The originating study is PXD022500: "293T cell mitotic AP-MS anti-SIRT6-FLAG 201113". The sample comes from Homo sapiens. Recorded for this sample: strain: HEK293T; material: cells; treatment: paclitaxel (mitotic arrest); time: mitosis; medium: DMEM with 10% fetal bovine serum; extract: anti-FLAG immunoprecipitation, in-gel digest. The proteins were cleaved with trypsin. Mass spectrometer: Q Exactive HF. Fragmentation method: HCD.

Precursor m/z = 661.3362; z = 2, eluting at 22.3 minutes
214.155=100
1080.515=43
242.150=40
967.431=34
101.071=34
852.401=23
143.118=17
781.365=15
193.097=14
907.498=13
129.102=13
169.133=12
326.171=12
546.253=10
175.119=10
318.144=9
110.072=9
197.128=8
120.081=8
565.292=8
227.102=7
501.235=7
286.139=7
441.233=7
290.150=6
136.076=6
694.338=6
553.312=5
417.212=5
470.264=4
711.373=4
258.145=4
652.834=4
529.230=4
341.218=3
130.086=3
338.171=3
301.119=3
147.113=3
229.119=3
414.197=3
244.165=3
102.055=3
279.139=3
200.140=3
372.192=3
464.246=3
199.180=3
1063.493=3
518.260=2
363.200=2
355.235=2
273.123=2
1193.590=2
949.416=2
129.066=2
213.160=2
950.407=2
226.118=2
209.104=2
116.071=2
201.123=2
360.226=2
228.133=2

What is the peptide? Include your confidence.
[+57.0215]-ALLDASETTSTR, 85% / none of these, 15%

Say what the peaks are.
a1 (101.07) | Imm-E (102.06) | b1 (129.07) | y1 (175.12) | int LD-CO (201.12) | a2 (214.16) | int LD (229.12) | b2 (242.15) | b3 (355.24) | y3 (363.20) | y4 (464.25) | b4 (470.26) | y5 (565.29) | y6 (694.34) | y7 (781.37) | y8 (852.40) | y9-H2O (949.42) | y9-NH3 (950.41) | y9 (967.43) | y10-NH3 (1063.49) | y10 (1080.52) | y11 (1193.59)

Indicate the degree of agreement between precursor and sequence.
m/z (calc) = 661.3333; error = +4.3 ppm.

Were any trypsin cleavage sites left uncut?
None present.

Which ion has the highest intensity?
The signal at m/z 214.155 corresponds to a2, namely the first 2 residues (AL), charge 1+, minus CO.

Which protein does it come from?
E3 ubiquitin/ISG15 ligase TRIM25 (TRIM25, Q14258), residues 250 to 261.